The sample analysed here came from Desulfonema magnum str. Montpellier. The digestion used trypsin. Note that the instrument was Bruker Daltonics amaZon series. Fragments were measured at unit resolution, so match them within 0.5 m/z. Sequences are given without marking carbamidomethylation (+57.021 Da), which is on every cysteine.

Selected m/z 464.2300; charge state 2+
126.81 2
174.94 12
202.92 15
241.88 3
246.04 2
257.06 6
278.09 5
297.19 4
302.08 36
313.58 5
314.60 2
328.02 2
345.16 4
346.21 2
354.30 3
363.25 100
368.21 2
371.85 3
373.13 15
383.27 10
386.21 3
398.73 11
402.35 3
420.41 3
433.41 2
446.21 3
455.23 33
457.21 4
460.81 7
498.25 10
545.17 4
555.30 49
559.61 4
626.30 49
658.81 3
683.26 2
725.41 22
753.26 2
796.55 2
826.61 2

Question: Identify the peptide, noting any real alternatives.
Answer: MAVAGDHAR - 99%

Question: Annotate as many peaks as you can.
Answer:
246.04 → y2
383.27 → y3
498.25 → y4
555.30 → y5
278.09 → y5++
626.30 → y6
313.58 → y6++
725.41 → y7
363.25 → y7++
796.55 → y8
398.73 → y8++
202.92 → b2
302.08 → b3
373.13 → b4
545.17 → b6
753.26 → b8
345.16 → a4
174.94 → y1 or a2
455.23 → prec-H2O++

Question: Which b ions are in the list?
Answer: b2, b3, b4, b6 and b8.

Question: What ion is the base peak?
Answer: The peak at m/z 363.25 is the ion y7++, which here means the last 7 residues (VAGDHAR), charge 2+.

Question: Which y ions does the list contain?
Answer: y2, y3, y4, y5, y6, y7 and y8.